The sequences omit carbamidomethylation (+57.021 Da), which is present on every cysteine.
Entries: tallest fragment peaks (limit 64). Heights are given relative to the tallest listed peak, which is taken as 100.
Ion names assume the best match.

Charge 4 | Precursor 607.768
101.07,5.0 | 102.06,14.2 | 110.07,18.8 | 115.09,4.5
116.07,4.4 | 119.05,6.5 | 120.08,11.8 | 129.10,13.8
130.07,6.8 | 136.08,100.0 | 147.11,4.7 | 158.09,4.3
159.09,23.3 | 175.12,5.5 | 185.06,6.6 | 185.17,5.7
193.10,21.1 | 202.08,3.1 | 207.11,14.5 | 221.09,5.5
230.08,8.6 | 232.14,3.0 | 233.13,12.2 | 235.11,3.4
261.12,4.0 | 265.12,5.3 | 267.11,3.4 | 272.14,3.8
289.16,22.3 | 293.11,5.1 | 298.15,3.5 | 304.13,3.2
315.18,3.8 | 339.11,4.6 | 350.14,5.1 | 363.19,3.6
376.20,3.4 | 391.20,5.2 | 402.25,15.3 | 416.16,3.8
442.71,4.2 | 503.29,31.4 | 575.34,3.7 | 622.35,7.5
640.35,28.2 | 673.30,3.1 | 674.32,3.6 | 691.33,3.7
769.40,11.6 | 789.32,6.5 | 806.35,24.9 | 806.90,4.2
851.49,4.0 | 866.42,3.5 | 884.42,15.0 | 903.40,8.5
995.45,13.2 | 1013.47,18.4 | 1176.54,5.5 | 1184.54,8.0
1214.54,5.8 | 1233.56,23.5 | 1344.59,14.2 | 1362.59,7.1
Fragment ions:
175.12,y1 +R
232.14,y2 +G
289.16,y3 +G
402.25,y4 +I
503.29,y5 +T
640.35,y6 +H
769.40,y7 +E
884.42,y8 +D
442.71,y8²⁺
1013.47,y9 +E
1233.56,y11 +GY
1362.59,y12 +E
230.08,b2 +DN
416.16,b3 +W
691.33,b5 +KF
806.35,b6 +D
903.40,b7 +P
158.09,y1-NH3
272.14,y3-NH3
622.35,y6-H2O
376.20,y7-H2O²⁺
866.42,y8-H2O
995.45,y9-H2O
1344.59,y12-H2O
789.32,b6-NH3
202.08,a2
233.13,int(PY-CO)
261.12,int(PY)
265.12,int(YE-CO)
267.11,int(EH)
293.11,int(YE)
315.18,int(WK)
350.14,int(YEG)
391.20,int(KFD)
102.06,E immonium
110.07,H immonium
120.08,F immonium
136.08,Y immonium
159.09,W immonium
Peptide: DNWKFDPYEGYEDEHTIGGR
Chance of being right: 0.99
Modified residues: none
Calculated monoisotopic mass: 2427.0404 Da
Share of listed intensity explained: 77%
Cleavages seen: 16 of 19
Source protein: Putative peptidase (ygeY, A0A0B7GUD4)
Measured neutral mass: 2427.043 Da

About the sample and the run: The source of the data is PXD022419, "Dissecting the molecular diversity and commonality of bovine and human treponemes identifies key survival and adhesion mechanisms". Recorded for this sample: material: cell pellet. enzyme=trypsin. Measured on Q Exactive.